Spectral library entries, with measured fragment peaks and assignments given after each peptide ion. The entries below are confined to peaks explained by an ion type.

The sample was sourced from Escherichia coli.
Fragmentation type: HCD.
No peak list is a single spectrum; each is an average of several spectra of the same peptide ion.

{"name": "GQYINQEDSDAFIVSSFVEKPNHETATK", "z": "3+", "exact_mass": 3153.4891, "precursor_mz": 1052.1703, "mzs": [243.109, 249.160, 277.155, 349.151, 420.245, 434.240, 462.235, 787.893, 837.427, 893.971, 897.443, 967.504, 1003.021, 1025.539, 1104.052, 1154.578, 1161.571, 1217.083, 1217.583, 1226.091, 1253.648, 1281.608, 1290.117, 1338.630, 1347.139, 1347.639, 1400.718, 1403.692, 1487.747, 1574.785, 1673.850, 1786.934], "intensities": [12, 27, 9, 100, 11, 8, 9, 9, 11, 9, 50, 9, 12, 20, 16, 18, 22, 8, 13, 24, 14, 17, 9, 15, 33, 60, 11, 11, 13, 35, 26, 10], "annotation": ["int(NQ)", "int(YI-CO)", "int(YI)", "b3+", "y4+", "a4+", "b4+", "y14++", "y15++", "y16++", "y8+", "y17++", "y18++", "y9+", "y20++", "y10+", "y21++", "y22-H2O++", "y22-NH3++", "y22++", "y11+", "y23-NH3++", "y23++", "y24-NH3++", "y24++", "y24++ iso1", "y12+", "y25++", "y13+", "y14+", "y15+", "y16+"]}
Reliability: near certain

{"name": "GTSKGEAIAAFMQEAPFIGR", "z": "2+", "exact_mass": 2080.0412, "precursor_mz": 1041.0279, "mzs": [175.120, 198.124, 216.135, 232.141, 356.192, 413.215, 431.226, 560.267, 589.346, 613.290, 631.304, 660.384, 716.396, 726.378, 744.388, 789.427, 815.426, 886.462, 917.484, 1032.024, 1048.524, 1195.593, 1266.631, 1337.668, 1450.751, 1492.711, 1521.788, 1650.834, 1707.855], "intensities": [16, 10, 34, 25, 9, 8, 10, 23, 45, 9, 28, 30, 10, 11, 31, 15, 18, 15, 19, 10, 33, 47, 56, 100, 37, 9, 32, 11, 41], "annotation": ["y1+", "int(SK-H2O)", "int(SK)", "y2+", "b4-H2O+", "b5-H2O+", "b5+", "b6+", "y5+", "b7-H2O+", "b7+", "y6+", "a8+", "b8-H2O+", "b8+", "y7+", "b9+", "b10+", "y8+", "p-H2O++", "y9+", "y10+", "y11+", "y12+", "y13+", "b15+", "y14+", "y15+", "y16+"]}
Reliability: near certain

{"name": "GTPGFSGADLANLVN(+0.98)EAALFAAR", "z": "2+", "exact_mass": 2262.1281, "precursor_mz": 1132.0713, "mzs": [175.119, 246.156, 302.150, 317.192, 389.181, 464.261, 517.239, 577.345, 586.261, 648.383, 719.415, 848.461, 885.410, 963.487, 1053.036, 1062.558, 1175.639, 1289.678, 1360.720, 1473.804, 1588.825, 1659.869, 1716.887, 1803.921], "intensities": [27, 12, 13, 21, 12, 23, 11, 13, 10, 13, 23, 57, 12, 100, 93, 70, 33, 67, 61, 31, 40, 11, 27, 34], "annotation": ["y1+", "y2+", "int(PGF)", "y3+", "int(PGFS)", "y4+", "int(PGFSGA)", "y5+", "b7-H2O+", "y6+", "y7+", "y8+", "b10-H2O+", "y9+", "y21++", "y10+", "y11+", "y12+", "y13+", "y14+", "y15+", "y16+", "y17+", "y18+"]}
Reliability: near certain